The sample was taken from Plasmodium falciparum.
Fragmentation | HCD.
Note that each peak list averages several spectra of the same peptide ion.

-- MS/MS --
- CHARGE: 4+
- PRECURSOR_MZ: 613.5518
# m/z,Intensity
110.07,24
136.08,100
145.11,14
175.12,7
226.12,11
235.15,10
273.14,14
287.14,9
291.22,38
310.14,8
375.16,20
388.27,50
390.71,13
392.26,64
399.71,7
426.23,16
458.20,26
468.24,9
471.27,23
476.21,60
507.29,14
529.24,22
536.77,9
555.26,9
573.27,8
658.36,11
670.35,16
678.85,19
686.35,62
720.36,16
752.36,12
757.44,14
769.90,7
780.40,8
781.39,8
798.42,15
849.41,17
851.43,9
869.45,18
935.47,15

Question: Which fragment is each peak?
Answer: 110.07 -> imm. H; 136.08 -> imm. Y; 145.11 -> whole tag; 291.22 -> y1+; 375.16 -> b2+; 390.71 -> y5-H2O++; 392.26 -> y2+; 399.71 -> y5++; 458.20 -> b3-H2O+; 468.24 -> y6++; 476.21 -> b3+; 507.29 -> y3+; 536.77 -> y7++; 555.26 -> b4-H2O+; 573.27 -> b4+; 658.36 -> a5+; 670.35 -> y4+; 678.85 -> y10++; 686.35 -> b5+; 720.36 -> y11-CH4SO++; 752.36 -> y11++; 780.40 -> y5-H2O+; 781.39 -> y5-NH3+; 798.42 -> y5+; 849.41 -> b6+; 935.47 -> y6+

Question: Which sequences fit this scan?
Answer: (itraq4)-DDTPIYVM(ox)GINHHQYDTK(itraq4) (very high)